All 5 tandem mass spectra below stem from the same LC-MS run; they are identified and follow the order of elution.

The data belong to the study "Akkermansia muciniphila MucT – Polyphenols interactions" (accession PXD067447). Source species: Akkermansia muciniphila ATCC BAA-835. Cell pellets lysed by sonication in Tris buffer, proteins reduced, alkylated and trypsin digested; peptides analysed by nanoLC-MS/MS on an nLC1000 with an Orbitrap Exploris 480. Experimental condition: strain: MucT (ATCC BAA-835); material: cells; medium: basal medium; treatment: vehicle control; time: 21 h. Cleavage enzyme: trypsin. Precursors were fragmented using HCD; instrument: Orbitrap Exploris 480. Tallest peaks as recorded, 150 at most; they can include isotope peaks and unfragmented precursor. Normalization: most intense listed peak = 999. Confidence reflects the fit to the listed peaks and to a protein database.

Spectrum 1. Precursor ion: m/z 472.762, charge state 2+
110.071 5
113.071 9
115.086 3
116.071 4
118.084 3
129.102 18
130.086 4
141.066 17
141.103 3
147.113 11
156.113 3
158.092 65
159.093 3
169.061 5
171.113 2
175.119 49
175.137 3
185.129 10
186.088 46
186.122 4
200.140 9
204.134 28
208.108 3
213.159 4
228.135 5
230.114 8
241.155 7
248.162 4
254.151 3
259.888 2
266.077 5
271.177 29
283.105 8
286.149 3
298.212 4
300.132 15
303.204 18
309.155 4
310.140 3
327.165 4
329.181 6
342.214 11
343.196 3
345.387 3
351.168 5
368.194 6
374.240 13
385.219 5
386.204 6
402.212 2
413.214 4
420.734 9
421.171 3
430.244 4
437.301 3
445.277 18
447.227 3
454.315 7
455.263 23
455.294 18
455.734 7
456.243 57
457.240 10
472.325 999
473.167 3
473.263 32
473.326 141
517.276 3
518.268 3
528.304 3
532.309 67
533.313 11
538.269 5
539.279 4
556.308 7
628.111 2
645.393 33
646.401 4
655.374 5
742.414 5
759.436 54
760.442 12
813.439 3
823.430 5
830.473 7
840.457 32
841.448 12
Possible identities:
- NANISAAVGK: 99%
Mods: none
Organism: Akkermansia muciniphila
Precursor neutral mass: 943.509 Da
Stretches of unproven order: none
Assignments:
147.11	y1 +K
204.13	y2 +G
303.20	y3 +V
374.24	y4 +A
445.28	y5 +A
532.31	y6 +S
645.39	y7 +I
759.44	y8 +N
830.47	y9 +A
186.09	b2 +NA
300.13	b3 +N
413.21	b4 +I
129.10	y1-H2O
130.09	y1-NH3
186.12	y2-H2O
742.41	y8-NH3
813.44	y9-NH3
169.06	b2-NH3
283.11	b3-NH3
158.09	a2
385.22	a4
171.11	internal-AV
200.14	internal-NI-CO
228.14	internal-NI
230.11	internal-SAA
329.18	internal-SAAV
343.20	internal-ISAA
386.20	internal-ANIS
533.31	y6 13C
646.40	y7 13C
760.44	y8 13C

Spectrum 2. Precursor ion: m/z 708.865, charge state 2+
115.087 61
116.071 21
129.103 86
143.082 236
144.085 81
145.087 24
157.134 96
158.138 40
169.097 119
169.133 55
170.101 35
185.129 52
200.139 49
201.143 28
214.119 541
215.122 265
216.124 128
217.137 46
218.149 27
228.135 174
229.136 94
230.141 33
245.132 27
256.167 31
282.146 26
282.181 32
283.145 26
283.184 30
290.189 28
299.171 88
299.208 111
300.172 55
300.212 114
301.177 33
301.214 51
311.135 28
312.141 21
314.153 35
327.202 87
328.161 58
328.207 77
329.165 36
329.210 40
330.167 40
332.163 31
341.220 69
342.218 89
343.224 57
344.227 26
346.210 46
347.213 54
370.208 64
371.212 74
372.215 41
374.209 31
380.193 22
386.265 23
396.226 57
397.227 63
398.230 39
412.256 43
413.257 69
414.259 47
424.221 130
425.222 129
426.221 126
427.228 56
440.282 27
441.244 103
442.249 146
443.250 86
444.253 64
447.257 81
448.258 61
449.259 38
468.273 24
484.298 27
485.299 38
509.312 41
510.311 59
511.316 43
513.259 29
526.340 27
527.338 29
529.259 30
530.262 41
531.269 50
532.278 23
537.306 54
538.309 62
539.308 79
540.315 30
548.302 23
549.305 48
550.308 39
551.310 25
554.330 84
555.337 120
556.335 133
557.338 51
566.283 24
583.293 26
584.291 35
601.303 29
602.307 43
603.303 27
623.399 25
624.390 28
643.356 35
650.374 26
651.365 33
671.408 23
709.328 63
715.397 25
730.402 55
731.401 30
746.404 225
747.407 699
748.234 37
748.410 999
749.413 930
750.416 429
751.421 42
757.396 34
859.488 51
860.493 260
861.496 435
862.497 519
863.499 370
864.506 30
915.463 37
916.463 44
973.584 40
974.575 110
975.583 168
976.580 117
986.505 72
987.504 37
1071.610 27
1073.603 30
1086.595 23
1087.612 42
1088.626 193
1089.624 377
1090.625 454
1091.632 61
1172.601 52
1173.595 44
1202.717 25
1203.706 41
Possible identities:
- IMSVASAFYKGDK: 90%
Mods: none
Organism: Akkermansia muciniphila
Precursor neutral mass: 1415.715 Da
Stretches of unproven order: I1-M2, S6-A7, F8-Y9, K10-K13
Assignments:
447.26	y4
757.40	y6 +FY
915.46	y8 +SA
986.51	y9 +A
1172.60	y11 +SV
245.13	b2 +IM
332.16	b3 +S
129.10	y1-H2O
314.15	b3-H2O
217.14	a2
987.50	y9 13C
1173.60	y11 13C

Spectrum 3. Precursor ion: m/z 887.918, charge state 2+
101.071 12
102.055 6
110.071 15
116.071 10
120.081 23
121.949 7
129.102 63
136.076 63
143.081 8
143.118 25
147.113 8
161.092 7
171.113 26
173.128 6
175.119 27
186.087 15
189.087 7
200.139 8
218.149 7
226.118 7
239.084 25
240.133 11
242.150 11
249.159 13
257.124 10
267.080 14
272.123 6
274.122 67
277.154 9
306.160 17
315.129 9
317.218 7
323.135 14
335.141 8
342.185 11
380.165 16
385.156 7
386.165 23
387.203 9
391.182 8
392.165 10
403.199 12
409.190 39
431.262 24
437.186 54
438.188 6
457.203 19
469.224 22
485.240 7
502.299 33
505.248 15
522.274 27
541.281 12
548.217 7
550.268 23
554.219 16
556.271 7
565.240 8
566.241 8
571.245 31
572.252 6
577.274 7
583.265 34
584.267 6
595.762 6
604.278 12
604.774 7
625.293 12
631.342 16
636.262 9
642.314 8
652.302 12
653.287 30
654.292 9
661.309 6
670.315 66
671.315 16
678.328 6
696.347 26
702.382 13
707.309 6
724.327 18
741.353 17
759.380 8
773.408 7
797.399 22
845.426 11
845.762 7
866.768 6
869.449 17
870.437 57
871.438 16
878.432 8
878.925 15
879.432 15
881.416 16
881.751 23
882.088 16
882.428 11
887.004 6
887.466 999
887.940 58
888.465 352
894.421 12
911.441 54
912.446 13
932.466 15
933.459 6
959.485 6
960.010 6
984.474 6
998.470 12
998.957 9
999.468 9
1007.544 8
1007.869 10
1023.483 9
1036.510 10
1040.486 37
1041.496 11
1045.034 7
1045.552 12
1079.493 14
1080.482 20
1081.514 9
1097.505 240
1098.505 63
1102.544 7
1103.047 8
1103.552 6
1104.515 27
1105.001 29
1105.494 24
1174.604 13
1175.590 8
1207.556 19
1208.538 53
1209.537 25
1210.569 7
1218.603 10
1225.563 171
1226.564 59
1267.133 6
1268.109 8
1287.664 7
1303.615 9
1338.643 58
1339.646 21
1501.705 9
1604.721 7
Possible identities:
- GLCYLQGENTLNYMR: 99%
Mods: none
Organism: Akkermansia muciniphila
Precursor neutral mass: 1773.821 Da
Stretches of unproven order: G1-L2
Assignments:
175.12	y1 +R
306.16	y2 +M
469.22	y3 +Y
583.27	y4 +N
696.35	y5 +L
797.40	y6 +T
911.44	y7 +N
1040.49	y8 +E
1097.51	y9 +G
1225.56	y10 +Q
1338.64	y11 +L
1501.71	y12 +Y
1604.72	y13 +C
171.11	b2 +GL
274.12	b3 +C
437.19	b4 +Y
550.27	b5 +L
678.33	b6 +Q
1079.49	b10
894.42	y7-NH3
1080.48	y9-NH3
1207.56	y10-H2O
1208.54	y10-NH3
604.28	y10-H2O²⁺
661.31	b6-NH3
143.12	a2
409.19	a4
522.27	a5
186.09	internal-QG
239.08	internal-CY-CO
242.15	internal-LQ
249.16	internal-YL-CO
267.08	internal-CY
277.15	internal-YL
315.13	internal-QGE
380.17	internal-LCY
101.07	imm. Q
102.06	imm. E
136.08	imm. Y
438.19	b4 13C
584.27	y4 13C
604.77	y10-H2O²⁺ 13C
912.45	y7 13C
1041.50	y8 13C
1098.51	y9 13C
1209.54	y10-NH3 13C
1226.56	y10 13C
1339.65	y11 13C

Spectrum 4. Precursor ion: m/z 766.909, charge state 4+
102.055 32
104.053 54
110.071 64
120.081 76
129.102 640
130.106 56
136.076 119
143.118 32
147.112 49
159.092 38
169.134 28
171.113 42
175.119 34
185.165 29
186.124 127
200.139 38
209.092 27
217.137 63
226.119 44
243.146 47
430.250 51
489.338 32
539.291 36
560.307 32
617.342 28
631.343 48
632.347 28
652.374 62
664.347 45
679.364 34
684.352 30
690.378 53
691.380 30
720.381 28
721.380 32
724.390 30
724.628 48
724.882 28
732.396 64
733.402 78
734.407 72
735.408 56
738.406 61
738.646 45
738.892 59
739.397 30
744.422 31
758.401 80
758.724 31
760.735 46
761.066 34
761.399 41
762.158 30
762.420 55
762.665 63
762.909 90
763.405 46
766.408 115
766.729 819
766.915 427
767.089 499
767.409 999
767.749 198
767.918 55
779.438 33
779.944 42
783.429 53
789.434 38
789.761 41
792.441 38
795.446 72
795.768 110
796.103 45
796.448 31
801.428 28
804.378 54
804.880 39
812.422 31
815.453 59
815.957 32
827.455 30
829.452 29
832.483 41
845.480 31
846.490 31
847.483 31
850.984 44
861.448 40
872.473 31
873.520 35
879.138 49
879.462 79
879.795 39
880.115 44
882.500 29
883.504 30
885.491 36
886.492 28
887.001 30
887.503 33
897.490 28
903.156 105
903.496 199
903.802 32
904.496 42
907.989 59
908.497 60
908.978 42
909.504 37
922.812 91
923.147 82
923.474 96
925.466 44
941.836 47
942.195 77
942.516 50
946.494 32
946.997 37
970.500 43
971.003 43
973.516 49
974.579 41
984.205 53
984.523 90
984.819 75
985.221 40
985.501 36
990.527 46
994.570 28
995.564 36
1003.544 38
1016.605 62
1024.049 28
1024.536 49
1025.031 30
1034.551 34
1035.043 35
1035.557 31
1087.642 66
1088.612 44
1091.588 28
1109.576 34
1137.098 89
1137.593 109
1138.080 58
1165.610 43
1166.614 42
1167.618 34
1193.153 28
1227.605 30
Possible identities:
- IGKMYAKPETMNAGDLEKALADLDKTIK: 99%
Mods: none
Organism: Akkermansia muciniphila
Precursor neutral mass: 3063.607 Da
Stretches of unproven order: Y5-A6, P8-E9, G14-D15, L16-E17, D22-D24, K25-I27
Assignments:
147.11	y1 +K
489.34	y4 +KTI
832.48	y7 +DLD
1016.61	y9 +LA
1087.64	y10 +A
815.45	y15²⁺
850.98	y16²⁺ +A
907.99	y17²⁺ +N
973.52	y18²⁺ +M
1024.05	y19²⁺ +T
1137.10	y21²⁺ +PE
758.40	y21³⁺
879.14	y24³⁺ +YAK
922.81	y25³⁺ +M
984.52	y27³⁺ +GK
738.65	y27⁴⁺
171.11	b2 +IG
430.25	b4 +KM
664.35	b6 +YA
792.44	b7 +K
560.31	b10²⁺ +PET
804.38	b15²⁺
925.47	b17²⁺ +LE
721.38	b20³⁺ +KAL
129.10	y1-H2O
885.49	y8-H2O
872.47	b8-NH3
143.12	a2
762.42	p-H2O⁴⁺
762.67	p-NH3⁴⁺
766.92	p⁴⁺
102.06	imm. E
104.05	imm. M
136.08	imm. Y
130.11	y1-H2O 13C
738.89	y27⁴⁺ 13C
804.88	b15²⁺ 13C
815.96	y15²⁺ 13C
886.49	y8-H2O 13C
908.50	y17²⁺ 13C
923.15	y25³⁺ 13C
923.47	y25³⁺ 13C2
1137.59	y21²⁺ 13C

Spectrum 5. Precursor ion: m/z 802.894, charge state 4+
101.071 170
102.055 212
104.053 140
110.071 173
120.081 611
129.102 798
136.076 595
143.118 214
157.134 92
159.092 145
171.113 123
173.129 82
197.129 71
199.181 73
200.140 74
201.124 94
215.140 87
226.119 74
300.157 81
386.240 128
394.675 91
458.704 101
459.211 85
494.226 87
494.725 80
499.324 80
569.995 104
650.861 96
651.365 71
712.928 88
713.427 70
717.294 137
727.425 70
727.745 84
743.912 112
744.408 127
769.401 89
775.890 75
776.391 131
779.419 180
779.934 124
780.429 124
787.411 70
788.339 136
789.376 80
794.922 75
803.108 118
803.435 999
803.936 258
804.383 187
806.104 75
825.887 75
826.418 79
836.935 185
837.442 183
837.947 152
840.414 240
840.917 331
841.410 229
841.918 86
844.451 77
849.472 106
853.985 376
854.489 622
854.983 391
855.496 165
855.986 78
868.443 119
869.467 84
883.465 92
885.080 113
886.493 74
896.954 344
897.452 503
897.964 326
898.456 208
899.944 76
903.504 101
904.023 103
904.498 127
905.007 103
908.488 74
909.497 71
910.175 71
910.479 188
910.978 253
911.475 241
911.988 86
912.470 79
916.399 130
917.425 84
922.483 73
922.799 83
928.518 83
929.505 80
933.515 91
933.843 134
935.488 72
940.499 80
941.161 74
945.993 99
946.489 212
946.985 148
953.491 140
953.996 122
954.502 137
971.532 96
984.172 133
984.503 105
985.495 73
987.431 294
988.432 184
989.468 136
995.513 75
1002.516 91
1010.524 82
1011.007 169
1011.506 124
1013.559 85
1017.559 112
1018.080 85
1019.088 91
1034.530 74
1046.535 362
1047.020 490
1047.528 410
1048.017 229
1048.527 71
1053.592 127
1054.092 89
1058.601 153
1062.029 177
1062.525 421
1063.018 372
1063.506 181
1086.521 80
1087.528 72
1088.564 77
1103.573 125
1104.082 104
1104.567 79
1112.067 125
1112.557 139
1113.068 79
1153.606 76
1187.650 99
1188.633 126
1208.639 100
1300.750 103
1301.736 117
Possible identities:
- KTNDEEAQAVCEAFDAWLENTKEIVQAR: 90%
Mods: none
Organism: Akkermansia muciniphila
Precursor neutral mass: 3207.547 Da
Stretches of unproven order: K1-D4, N20-R28
Assignments:
1058.60	y9
1187.65	y10 +E
1300.75	y11 +L
650.86	y11²⁺
743.91	y12²⁺ +W
779.42	y13²⁺ +A
836.94	y14²⁺ +D
910.48	y15²⁺ +F
945.99	y16²⁺ +A
1010.52	y17²⁺ +E
1062.03	y18²⁺ +C
917.43	y24³⁺
717.29	b6
788.34	b7 +A
394.68	b7²⁺
916.40	b8 +Q
458.70	b8²⁺
987.43	b9 +A
494.23	b9²⁺
1086.52	b10 +V
101.07	imm. Q
102.06	imm. E
120.08	imm. F
159.09	imm. W
459.21	b8²⁺ 13C
494.73	b9²⁺ 13C
651.37	y11²⁺ 13C
744.41	y12²⁺ 13C
837.44	y14²⁺ 13C
837.95	y14²⁺ 13C2
910.98	y15²⁺ 13C
911.48	y15²⁺ 13C2
946.49	y16²⁺ 13C
946.99	y16²⁺ 13C2
988.43	b9 13C
1062.53	y18²⁺ 13C
1063.02	y18²⁺ 13C2
1087.53	b10 13C